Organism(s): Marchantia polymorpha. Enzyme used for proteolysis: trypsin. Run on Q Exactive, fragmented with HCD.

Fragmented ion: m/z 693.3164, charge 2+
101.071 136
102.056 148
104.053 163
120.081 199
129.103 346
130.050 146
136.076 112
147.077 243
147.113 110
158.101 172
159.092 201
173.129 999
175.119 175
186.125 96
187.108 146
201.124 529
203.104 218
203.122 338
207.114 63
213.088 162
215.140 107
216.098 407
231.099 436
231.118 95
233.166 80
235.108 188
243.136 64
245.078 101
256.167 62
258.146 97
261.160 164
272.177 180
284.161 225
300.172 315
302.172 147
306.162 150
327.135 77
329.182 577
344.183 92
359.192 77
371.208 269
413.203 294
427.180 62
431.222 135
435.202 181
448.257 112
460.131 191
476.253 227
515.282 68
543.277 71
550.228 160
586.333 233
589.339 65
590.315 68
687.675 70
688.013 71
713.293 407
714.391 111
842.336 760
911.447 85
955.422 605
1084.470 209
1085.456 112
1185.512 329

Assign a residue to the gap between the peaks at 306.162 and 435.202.
Spacing 129.040 -> glutamate (E), residue mass 129.043.

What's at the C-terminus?
Arginine, R.

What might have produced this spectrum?
* SLTEIEYDEMR - high, 99%

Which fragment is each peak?
173.129 [a2], 842.336 [y6], 955.422 [y7], 201.124 [b2], 231.099 [internal-TE], 713.293 [y5], 1185.512 [y9], 413.203 [b4-H2O], 284.161 [b3-H2O], 203.104 [internal-TE-CO], 1084.470 [y8], 435.202 [y3], 175.119 [y1], 104.053 [imm M], 213.088 [internal-TE-H2O], 550.228 [y4], 306.162 [y2], 102.056 [imm E], 302.172 [b3], 136.076 [imm Y], 215.140 [internal-LT], 245.078 [internal-DE], 344.183 [internal-LTE], 243.136 [internal-EI]

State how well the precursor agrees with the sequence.
Calculation gives m/z 693.3163, hence an error of +0.1 ppm.